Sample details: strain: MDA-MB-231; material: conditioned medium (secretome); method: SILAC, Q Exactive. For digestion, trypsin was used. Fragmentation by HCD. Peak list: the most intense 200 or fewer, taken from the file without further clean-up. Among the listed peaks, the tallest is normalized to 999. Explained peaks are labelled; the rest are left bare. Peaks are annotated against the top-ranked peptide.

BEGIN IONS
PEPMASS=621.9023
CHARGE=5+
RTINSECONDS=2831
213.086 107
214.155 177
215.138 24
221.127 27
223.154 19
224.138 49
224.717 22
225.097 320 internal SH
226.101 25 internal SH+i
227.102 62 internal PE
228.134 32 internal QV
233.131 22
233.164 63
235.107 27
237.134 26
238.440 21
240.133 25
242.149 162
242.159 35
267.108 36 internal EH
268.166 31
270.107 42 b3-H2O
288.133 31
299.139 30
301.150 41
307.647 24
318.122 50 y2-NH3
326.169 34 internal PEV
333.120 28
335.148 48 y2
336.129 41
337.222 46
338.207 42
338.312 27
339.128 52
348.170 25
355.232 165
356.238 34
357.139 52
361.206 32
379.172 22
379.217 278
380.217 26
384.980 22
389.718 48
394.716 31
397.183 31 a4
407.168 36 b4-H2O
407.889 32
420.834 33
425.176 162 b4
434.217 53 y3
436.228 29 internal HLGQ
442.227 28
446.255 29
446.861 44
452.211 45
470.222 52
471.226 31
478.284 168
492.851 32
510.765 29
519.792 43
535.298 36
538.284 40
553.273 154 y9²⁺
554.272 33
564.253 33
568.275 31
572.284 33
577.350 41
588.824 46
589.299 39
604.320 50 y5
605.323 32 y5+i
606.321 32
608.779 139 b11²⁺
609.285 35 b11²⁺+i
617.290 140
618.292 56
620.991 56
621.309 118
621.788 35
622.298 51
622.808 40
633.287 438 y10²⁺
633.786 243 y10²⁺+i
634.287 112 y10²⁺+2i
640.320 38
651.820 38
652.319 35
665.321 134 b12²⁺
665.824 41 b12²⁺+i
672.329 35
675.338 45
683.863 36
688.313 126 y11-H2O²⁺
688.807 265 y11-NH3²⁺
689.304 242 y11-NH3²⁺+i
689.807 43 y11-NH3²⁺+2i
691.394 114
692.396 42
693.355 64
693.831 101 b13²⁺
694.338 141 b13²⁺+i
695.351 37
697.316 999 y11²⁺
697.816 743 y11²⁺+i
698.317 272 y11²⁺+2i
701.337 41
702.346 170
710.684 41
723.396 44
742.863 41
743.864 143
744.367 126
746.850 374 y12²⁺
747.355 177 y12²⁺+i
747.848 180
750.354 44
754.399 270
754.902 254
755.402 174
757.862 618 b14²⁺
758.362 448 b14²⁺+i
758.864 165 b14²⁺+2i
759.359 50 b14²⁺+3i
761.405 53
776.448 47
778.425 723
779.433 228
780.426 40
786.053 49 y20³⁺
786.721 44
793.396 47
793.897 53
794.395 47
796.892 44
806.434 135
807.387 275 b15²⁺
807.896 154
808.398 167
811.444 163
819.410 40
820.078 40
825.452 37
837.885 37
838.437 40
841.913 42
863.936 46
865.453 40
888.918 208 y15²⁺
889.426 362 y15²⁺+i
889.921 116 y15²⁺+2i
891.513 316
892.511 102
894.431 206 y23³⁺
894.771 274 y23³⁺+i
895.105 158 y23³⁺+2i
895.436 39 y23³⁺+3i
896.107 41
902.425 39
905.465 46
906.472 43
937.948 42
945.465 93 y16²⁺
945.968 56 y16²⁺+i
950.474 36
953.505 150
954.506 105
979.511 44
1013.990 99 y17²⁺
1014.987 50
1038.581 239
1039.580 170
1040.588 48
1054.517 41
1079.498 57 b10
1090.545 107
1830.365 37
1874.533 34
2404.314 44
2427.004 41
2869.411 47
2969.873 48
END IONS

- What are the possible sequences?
  1) AESHPEVSIEHLGQVVQC(cam)SREEGLVC(cam)R (high, 99%)

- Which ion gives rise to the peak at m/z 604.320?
  m/z 604.320 corresponds to y5, i.e. the last 5 residues (GLVCR), charge 1+.